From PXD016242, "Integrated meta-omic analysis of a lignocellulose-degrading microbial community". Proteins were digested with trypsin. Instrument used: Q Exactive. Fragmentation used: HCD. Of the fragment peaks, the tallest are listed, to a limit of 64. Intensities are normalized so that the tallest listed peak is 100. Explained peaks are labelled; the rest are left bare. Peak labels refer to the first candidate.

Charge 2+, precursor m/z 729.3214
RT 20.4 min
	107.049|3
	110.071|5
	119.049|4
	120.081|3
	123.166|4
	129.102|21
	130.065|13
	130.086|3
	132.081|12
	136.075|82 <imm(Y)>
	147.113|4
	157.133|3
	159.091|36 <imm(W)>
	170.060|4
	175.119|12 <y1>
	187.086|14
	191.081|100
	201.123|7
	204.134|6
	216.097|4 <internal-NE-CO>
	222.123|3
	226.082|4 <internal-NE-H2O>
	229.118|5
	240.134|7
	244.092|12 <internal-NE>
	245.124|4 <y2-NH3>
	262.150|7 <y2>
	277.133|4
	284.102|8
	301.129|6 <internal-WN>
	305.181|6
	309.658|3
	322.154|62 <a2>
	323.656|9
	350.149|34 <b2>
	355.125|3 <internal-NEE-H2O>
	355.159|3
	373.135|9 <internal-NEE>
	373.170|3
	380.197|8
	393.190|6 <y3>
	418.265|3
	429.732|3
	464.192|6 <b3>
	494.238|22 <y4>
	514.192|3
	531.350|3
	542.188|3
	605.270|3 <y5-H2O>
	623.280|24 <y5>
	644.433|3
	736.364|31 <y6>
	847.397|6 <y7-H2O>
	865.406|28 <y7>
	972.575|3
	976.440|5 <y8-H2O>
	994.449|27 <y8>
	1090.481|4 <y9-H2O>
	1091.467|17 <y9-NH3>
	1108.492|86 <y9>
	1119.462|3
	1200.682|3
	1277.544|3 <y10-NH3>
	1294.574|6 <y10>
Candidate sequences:
1. YWNEEIETMSR [confident, 99%]
Precursor mass error: -0.7 ppm
Intensity explained: 65%
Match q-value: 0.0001
Species: Acetivibrio thermocellus
Measured neutral mass: 1456.628 Da